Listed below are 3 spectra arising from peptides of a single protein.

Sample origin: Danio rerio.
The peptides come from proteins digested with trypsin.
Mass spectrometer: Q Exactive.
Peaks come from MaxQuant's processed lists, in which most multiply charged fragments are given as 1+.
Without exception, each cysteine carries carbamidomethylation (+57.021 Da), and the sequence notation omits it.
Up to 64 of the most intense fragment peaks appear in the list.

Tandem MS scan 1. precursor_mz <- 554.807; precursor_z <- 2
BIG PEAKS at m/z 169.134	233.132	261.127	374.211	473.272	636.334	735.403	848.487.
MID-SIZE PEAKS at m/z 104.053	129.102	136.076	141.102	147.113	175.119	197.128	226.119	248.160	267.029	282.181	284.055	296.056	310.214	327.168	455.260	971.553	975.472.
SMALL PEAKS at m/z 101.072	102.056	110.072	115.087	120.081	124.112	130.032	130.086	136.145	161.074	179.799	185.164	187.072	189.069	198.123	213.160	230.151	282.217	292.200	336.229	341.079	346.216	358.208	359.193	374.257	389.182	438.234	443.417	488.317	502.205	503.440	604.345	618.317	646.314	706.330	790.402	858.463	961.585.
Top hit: M[Oxidation]LIVYPQTK (firm)
Fragment annotation: {"101.072": "immonium Q", "104.053": "immonium M", "129.102": "y1-H2O+", "130.086": "y1-NH3+", "136.076": "immonium Y", "147.113": "y1+", "185.164": "int. IV-CO", "197.128": "b2-CH4SO+", "198.123": "int. PQ-CO", "213.160": "int. IV", "226.119": "int. PQ", "230.151": "y2-H2O+", "233.132": "a2+", "248.160": "y2+", "261.127": "b2+", "310.214": "b3-CH4SO+", "327.168": "int. PQT", "346.216": "a3+", "358.208": "y3-H2O+", "359.193": "y3-NH3+", "374.211": "b3+", "389.182": "int. YPQ", "455.260": "y4-H2O+", "618.317": "y5-H2O+", "735.403": "y6+", "848.487": "y7+"}

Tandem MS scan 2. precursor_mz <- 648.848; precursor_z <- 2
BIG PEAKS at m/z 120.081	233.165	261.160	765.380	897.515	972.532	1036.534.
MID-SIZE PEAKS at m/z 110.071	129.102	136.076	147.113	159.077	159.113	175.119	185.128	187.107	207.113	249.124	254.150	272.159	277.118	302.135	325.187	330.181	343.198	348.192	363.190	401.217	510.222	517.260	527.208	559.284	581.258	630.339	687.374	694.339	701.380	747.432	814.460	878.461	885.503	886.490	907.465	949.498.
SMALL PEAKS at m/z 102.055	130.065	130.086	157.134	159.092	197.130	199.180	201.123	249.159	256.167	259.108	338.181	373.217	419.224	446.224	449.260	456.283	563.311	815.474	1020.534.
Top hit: FLSALALAM[Oxidation]SEK (firm)
Fragment annotation: {"102.055": "immonium E", "120.081": "immonium F", "129.102": "y1-H2O+", "130.086": "y1-NH3+", "147.113": "y1+", "157.134": "int. AL-CO", "159.077": "int. SA", "185.128": "int. AL", "201.123": "int. LS", "233.165": "a2+", "254.150": "int. LSA-H2O", "256.167": "int. ALA", "261.160": "b2+", "272.159": "int. LSA", "330.181": "b3-H2O+", "343.198": "int. SALA", "348.192": "b3+", "363.190": "y3+", "401.217": "b4-H2O+", "419.224": "b4+", "446.224": "y4-CH4SO+", "510.222": "y4+", "517.260": "y5-CH4SO+", "581.258": "y5+", "694.339": "y6+", "701.380": "y7-CH4SO+", "765.380": "y7+", "814.460": "y8-CH4SO+", "878.461": "y8+", "885.503": "y9-CH4SO+", "949.498": "y9+", "972.532": "y10-CH4SO+", "1036.534": "y10+"}

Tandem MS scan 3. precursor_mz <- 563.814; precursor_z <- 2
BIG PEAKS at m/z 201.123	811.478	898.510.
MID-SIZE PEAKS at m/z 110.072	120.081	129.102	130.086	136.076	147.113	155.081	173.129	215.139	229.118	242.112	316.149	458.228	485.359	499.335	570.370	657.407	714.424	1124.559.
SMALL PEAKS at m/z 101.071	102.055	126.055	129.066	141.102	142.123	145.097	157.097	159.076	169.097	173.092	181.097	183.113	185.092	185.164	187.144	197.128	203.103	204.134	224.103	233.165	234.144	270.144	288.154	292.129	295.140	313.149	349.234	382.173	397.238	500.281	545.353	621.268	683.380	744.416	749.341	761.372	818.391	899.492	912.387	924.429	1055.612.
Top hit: DLSPGSAPVRK (firm)
Fragment annotation: {"129.102": "y1-H2O+", "130.086": "y1-NH3+", "141.102": "int. AP-CO", "147.113": "y1+", "155.081": "int. PG", "157.097": "int. SP-CO", "159.076": "int. SA", "169.097": "int. AP", "185.092": "int. SP", "197.128": "int. PV", "201.123": "a2+", "224.103": "int. SPG-H2O", "229.118": "b2+", "242.112": "int. SPG", "288.154": "a3+", "313.149": "int. PGSA", "316.149": "b3+", "397.238": "y8-H2O++", "499.335": "y4+", "570.370": "y5+", "657.407": "y6+", "714.424": "y7+", "811.478": "y8+", "898.510": "y9+"}

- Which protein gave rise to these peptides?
  Embryonic alpha globin e1 (hbae1.1, Q7ZT21).

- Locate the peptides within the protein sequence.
  MLIVYPQTK (33-41), DLSPGSAPVRK (49-59), FLSALALAMSEK (130-141).

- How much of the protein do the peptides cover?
  They cover 32 of 143 residues (22%).